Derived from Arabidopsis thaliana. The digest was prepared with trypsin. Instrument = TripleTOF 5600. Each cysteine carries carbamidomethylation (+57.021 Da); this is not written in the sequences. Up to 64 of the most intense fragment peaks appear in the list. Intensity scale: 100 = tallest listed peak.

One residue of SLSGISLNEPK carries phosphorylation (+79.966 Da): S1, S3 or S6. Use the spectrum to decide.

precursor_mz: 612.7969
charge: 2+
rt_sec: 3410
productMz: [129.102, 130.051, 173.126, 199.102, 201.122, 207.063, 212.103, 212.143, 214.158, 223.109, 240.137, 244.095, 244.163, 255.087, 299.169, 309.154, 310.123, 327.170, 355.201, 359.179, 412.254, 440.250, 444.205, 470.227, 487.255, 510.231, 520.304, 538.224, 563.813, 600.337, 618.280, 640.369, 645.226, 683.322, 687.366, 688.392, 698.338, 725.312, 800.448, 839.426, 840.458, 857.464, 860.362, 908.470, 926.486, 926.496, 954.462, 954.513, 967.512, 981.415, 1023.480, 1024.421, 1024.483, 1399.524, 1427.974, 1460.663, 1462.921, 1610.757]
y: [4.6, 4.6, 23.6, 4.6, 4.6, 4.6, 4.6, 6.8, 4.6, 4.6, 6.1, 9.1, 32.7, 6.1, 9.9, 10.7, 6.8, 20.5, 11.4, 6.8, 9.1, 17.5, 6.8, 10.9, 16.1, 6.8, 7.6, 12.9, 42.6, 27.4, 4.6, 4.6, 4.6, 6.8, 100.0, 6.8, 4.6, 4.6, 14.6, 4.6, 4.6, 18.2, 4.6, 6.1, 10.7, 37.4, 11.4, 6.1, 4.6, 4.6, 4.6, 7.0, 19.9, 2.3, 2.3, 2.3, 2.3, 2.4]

Supporting ion data: b2 at 201.122 and y9 at 1024.483. Fit: S3, not S1. S3 accounts for y6 at 687.366, y7 at 800.448 and y8 at 857.464, which S6 cannot do. Modification site S3, peptide SLS[+79.9663]GISLNEPK.

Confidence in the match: confident
Labelled peaks:
y1-H2O	129.102
a2	173.126
b2	201.122
y2	244.163
b4-H3PO4	327.170
y3-H2O	355.201
b5-H3PO4	440.250
int SLNE	444.205
y4-NH3	470.227
y4	487.255
a5	510.231
b5	538.224
p-H3PO4^2	563.813
y5	600.337
b7-H3PO4	640.369
y6	687.366
y7	800.448
y8-NH3	840.458
y8	857.464
y9-H3PO4	926.496
b9	981.415
y9	1024.483